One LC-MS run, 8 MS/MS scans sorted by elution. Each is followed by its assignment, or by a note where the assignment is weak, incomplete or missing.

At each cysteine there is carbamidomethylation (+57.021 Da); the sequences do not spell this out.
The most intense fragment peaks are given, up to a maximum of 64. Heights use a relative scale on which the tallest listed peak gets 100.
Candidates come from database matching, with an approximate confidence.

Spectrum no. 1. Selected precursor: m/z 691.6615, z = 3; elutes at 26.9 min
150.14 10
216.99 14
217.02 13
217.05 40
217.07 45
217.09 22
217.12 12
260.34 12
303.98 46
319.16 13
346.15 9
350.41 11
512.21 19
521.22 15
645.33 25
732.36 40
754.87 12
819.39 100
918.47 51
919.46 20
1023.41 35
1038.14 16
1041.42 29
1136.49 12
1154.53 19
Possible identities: {"EQSHTNADGTIVSSGTNTPR isolated at M+1": 0.90}
From protein: non-specific serine/threonine protein kinase (csnk2a2b, E7FCZ6) | Order not fixed by the main ion series: E1-T10, G15-R20
Peak annotations:
y(6) 645.33
y(7) 732.36
y(8) 819.39
y(9) 918.47
b(10) 1041.42
b(10)++ 521.22
b(11) 1154.53
b(10)-H2O 1023.41
b(10)-H2O++ 512.21
b(11)-H2O 1136.49

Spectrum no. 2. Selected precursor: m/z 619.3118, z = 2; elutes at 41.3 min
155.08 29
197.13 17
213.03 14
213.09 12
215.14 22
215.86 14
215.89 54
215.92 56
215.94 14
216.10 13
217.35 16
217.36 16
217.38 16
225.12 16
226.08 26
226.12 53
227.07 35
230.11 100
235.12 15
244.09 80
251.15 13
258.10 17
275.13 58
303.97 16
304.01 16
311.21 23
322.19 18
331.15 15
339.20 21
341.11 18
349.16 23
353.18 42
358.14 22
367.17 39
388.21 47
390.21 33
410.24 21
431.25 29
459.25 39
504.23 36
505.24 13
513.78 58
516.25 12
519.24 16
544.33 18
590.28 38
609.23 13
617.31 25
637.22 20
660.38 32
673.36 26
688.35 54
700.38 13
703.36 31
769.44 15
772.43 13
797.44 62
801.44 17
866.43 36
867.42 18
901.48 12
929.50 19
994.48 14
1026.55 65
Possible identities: {"ELQYLADQEK isolated at M+1": 0.90}
From protein: Pyrroline-5-carboxylate reductase 1a isoform X1 (pycr1a, A0AC58II33) | Order not fixed by the main ion series: E1-L2, D7-K10
Peak annotations:
y(4) 519.24
y(5) 590.28
y(6) 703.36
y(7) 866.43
y(8) 994.48
b(2)-H2O 225.12
b(3)-H2O 353.18
b(4)-H2O 516.25
a(2) 215.14

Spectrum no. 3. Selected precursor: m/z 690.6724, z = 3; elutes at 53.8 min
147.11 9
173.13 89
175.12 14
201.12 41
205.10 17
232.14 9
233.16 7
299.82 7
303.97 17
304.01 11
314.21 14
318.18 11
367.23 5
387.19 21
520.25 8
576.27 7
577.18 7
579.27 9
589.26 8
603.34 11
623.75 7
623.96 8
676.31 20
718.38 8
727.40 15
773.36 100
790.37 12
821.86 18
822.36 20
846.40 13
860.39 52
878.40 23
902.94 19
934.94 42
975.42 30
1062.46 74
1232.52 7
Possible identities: {"TVILSTHHM(ox)DEADLLSDR isolated at M+1": 0.90}
From protein: P-type phospholipid transporter (abca4b, F1R045) | Order not fixed by the main ion series: T1-V2, S5-D10, E11-A12, L15-D17
Peak annotations:
y(1) 175.12
y(5) 603.34
y(6) 718.38
y(14)++ 821.86
y(15)++ 878.40
y(16)++ 934.94
b(2) 201.12
b(3) 314.21
b(10)++ 576.27
b(12)++ 676.31
b(14)++ 790.37
y(15)-CH4SO++ 846.40
y(16)-CH4SO++ 902.94
a(2) 173.13
y(14)++ isotope 822.36

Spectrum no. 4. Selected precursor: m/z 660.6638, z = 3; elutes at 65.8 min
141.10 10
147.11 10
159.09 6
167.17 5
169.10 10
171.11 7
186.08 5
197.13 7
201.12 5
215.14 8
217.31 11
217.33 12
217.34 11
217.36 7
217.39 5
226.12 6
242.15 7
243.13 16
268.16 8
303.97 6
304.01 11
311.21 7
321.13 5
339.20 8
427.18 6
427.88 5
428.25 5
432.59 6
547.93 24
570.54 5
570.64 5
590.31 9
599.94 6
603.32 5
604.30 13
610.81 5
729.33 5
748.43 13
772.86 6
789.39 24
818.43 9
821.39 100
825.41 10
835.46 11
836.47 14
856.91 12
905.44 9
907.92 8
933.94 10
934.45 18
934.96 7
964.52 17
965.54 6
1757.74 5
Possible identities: {"LGPAPSVETTRDFLM(ox)SDK": 0.90}
From protein: S-arrestin (saga, Q6NUV2) | Order not fixed by the main ion series: S6-D17
Peak annotations:
y(1) 147.11
y(13)++ 772.86
y(14)++ 821.39
y(15)++ 856.91
y(16)++ 905.44
y(17)++ 933.94
b(2) 171.11
b(3) 268.16
b(4) 339.20
y(14)-CH4SO++ 789.39
b(12)-NH3++ 604.30
a(4) 311.21
int GPA 226.12
y(17)++ isotope 934.45

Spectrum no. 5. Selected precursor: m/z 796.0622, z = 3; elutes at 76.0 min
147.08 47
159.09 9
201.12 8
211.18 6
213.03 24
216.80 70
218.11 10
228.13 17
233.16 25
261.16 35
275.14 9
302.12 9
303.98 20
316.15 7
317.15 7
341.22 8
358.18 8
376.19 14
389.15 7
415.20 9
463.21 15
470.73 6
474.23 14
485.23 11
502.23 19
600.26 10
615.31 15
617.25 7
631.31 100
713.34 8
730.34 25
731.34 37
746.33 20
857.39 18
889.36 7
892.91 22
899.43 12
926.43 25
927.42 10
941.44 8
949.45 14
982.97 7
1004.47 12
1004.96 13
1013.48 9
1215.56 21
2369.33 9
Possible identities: {"FLVQLASLQDENTPTHEDATR isolated at M+1": 0.90}
From protein: Secretogranin-2b (scg2b, A0JMK6) | Order not fixed by the main ion series: F1-L2, S7-T13, T15-R21
Peak annotations:
y(7)++ 415.20
y(8) 926.43
y(15)++ 857.39
y(16)++ 892.91
y(17)++ 949.45
y(18)++ 1013.48
b(2) 261.16
y(18)-H2O++ 1004.47
y(18)-NH3++ 1004.96
a(2) 233.16
int LVQ 341.22

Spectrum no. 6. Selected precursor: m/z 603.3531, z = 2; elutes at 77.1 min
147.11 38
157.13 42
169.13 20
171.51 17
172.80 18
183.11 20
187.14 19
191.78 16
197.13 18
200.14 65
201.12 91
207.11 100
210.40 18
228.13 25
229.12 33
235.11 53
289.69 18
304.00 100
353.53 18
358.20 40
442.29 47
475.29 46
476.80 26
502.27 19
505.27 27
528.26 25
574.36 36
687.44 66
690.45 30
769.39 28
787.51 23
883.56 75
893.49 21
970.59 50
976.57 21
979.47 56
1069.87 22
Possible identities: {"SFSPVLVGSALK isolated at M+1": 0.99}
From protein: Elongation factor G, mitochondrial (gfm1, Q08BB1) | Order not fixed by the main ion series: S1-F2, P4-V5, G8-L11
Peak annotations:
y(1) 147.11
y(5) 475.29
y(6) 574.36
y(7) 687.44
y(9) 883.56
y(9)++ 442.29
y(10) 970.59
b(2) 235.11
y(10)-H2O++ 476.80
a(2) 207.11

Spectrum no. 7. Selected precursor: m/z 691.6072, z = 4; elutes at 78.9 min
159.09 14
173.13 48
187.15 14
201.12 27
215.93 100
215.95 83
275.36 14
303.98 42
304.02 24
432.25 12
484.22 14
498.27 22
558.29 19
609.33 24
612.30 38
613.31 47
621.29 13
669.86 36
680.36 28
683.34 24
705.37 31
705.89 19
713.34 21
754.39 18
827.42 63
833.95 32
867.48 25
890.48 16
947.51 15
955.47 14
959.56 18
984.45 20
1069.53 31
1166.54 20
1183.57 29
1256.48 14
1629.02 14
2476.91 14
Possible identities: {"PSVYHEPSSIGSLALTEGALANHGLSR": 0.90}
From protein: Hyccin (hycc1, Q6P121) | Order not fixed by the main ion series: P1-V3, Y4-E6, P7-S9, G11-S12, T16-E17, G18-A19, A21-H23, G24-R27
Peak annotations:
y(4) 432.25
y(7) 754.39
y(8) 867.48
y(10)++ 498.27
y(12)++ 613.31
y(13)++ 669.86
y(14)++ 705.37
y(17)++ 833.95
y(18)++ 890.48
y(24)+++ 827.42
b(6) 713.34
b(9) 984.45
b(12)++ 621.29
b(12)-H2O++ 612.30

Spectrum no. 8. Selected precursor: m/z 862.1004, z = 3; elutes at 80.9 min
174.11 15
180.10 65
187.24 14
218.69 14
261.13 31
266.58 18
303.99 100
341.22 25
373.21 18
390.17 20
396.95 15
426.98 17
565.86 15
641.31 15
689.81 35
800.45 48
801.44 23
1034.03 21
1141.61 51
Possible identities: {"LM(ox)EQPDEHFSLVGGNLVITNPEK isolated at M+1": 0.60}
Peak annotations:
y(3) 373.21
y(7) 800.45
y(11) 1141.61
b(2) 261.13
b(3) 390.17

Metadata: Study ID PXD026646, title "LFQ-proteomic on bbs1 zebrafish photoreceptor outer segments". The sample derives from Danio rerio. Proteins were digested with trypsin. Fragmentation: HCD; instrument: Q Exactive HF.